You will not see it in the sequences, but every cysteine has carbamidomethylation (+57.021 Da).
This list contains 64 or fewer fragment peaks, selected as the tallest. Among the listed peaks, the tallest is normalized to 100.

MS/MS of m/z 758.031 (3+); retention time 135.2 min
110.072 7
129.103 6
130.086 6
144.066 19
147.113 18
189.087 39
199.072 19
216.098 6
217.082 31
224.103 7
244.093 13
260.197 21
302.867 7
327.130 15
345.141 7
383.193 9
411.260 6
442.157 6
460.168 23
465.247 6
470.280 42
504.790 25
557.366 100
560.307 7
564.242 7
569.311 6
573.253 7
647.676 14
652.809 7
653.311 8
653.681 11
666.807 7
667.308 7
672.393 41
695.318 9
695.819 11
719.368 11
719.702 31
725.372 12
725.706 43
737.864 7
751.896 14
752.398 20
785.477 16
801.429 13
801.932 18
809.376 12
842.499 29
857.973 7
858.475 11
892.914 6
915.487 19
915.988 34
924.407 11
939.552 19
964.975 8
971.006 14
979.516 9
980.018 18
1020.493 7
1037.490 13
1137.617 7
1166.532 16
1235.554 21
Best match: DTQDIVHDLES[Phospho]PGIDPSIIK
How sure: 99%
Formula: C95H155N24O38P
Bonds covered: 15 of 19
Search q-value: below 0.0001
Protein's organism: Homo sapiens
Residues the ladder does not order: D1-T2, V6-H7, P16-I18
Matched peaks:
y5 557.37
y9(2+) 470.28
y6 672.39
a2 189.09
y17-H3PO4(2+) 13C 915.99
b2 217.08
y8 842.50
y10-H3PO4(2+) 504.79
b4 460.17
b11-H3PO4 1235.55
y2 260.20
y14-H3PO4(2+) 13C 752.40
b2-H2O 199.07
y17-H3PO4(2+) 915.49
y9 939.55
y1 147.11
y15-H3PO4(2+) 13C 801.93
y18-H3PO4(2+) 13C 980.02
b10 1166.53
y7 785.48
b3-H2O 327.13
y14-H3PO4(2+) 751.90
b9 1037.49
y15-H3PO4(2+) 801.43
QD internal 244.09
precursor-H3PO4(3+) 725.37
b7 809.38
b13-H3PO4(2+) 13C 695.82
y16-H3PO4(2+) 13C 858.48
b8 924.41
b13-H3PO4(2+) 695.32
PGID internal 383.19
y18-H3PO4(2+) 979.52
b3 345.14
b5 573.25
b12-H3PO4(2+) 13C 667.31
y16-H3PO4(2+) 857.97
b12-H3PO4(2+) 666.81
y11-H3PO4 1137.62
Imm-H 110.07
y1-NH3 130.09
y1-H2O 129.10
PSII internal 411.26
y11-H3PO4(2+) 569.31
QD-CO internal 216.10
DIVH internal 465.25
b4-H2O 442.16

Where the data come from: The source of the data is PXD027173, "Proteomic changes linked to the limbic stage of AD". Species sampled: Homo sapiens. Sample conditions: material: brain tissue, entorhinal cortex; clinical group: Alzheimer's disease (Braak stage III-IV); extract: Fe(III)-IMAC phosphopeptide enrichment. For digestion, trypsin was used. Spectra were recorded on Q Exactive HF using HCD fragmentation.